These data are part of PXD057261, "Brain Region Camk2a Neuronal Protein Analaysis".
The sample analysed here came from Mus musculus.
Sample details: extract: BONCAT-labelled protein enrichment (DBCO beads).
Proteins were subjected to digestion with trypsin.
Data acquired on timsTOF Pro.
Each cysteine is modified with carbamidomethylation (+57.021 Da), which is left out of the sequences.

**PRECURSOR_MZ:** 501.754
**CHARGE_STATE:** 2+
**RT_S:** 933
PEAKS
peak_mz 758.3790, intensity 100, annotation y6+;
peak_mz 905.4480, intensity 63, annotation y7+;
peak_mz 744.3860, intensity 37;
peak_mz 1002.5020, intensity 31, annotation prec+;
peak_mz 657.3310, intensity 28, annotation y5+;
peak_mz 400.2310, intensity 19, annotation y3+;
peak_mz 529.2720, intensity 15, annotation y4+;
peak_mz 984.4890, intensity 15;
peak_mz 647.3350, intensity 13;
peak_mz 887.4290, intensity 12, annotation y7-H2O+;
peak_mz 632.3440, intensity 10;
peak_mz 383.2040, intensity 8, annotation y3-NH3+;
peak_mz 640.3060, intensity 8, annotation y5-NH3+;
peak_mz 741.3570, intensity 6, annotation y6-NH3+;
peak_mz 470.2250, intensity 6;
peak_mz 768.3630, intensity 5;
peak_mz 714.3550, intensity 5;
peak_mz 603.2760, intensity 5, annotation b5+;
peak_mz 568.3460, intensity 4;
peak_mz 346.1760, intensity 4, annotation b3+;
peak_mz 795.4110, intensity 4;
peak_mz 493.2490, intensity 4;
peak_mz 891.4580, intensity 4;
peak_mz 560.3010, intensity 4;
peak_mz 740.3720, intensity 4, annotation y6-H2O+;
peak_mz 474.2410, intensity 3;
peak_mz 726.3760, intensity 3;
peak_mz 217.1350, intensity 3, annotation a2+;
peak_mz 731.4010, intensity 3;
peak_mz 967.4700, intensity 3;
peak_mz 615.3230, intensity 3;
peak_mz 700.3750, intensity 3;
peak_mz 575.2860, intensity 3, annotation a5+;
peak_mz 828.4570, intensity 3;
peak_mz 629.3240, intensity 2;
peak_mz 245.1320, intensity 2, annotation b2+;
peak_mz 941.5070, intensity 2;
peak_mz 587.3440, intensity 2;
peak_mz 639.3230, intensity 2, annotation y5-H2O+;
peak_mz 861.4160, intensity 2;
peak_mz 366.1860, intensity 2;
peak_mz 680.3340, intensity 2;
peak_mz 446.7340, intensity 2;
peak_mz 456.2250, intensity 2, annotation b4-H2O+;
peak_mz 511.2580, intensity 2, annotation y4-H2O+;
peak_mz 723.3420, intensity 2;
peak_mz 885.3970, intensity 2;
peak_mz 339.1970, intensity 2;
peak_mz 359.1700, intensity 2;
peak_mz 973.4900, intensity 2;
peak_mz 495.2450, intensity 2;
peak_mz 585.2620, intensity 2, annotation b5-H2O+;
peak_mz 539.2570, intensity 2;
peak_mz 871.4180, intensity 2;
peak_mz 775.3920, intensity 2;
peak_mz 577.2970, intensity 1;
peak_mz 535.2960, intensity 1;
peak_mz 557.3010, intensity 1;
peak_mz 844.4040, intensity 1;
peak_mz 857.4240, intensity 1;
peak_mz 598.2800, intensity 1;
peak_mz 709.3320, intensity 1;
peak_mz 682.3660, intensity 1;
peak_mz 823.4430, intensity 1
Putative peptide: PFTQEPQR
Confidence: near certain, 99%
Modifications: none
Molecular formula: C44H67N13O14
Theoretical neutral mass: 1001.4930 Da
Intensity explained: 65%
Source protein: Cytoplasmic FMR1-interacting protein 2 (Cyfip2, Q5SQX6)
Measured neutral mass: 1001.493 Da
Cleavage: one end was not made by the enzyme